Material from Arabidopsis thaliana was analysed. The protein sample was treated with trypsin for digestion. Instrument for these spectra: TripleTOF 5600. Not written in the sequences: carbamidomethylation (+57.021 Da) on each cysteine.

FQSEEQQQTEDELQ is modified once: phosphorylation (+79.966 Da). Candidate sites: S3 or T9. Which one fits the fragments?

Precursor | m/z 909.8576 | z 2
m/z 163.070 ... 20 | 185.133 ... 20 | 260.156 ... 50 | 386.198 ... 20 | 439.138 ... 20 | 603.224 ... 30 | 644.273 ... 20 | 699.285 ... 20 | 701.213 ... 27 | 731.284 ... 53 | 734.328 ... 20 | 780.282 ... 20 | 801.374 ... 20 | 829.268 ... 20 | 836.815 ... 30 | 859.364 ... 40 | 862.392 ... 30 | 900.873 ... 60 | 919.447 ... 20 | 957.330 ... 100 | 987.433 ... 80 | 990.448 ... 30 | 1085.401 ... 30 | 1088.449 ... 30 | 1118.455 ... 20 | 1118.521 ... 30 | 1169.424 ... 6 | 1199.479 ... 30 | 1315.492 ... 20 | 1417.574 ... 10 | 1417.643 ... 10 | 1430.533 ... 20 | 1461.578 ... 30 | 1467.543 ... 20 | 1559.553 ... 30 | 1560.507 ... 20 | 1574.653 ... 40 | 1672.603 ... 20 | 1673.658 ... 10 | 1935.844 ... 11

The site is S3, that is, FQS(ph)EEQQQTEDELQ. The site that agrees with y7 at 862.392, b7 at 957.330 and y8 at 990.448 is S3 and not T9.

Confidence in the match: near certain, 98%
Annotated peaks: 957.330 [b7], 987.433 [b8-H3PO4], 900.873 [precursor-H2O++], 260.156 [y2], 859.364 [b7-H3PO4], 1574.653 [b13-H3PO4], 1559.553 [b12], 862.392 [y7], 990.448 [y8], 1085.401 [b8], 1088.449 [b9-H3PO4], 1118.521 [y9], 1461.578 [b12-H3PO4], 701.213 [b5], 734.328 [y6], 829.268 [b6], 1315.492 [b10], 1430.533 [b11], 1169.424 [b9-NH3]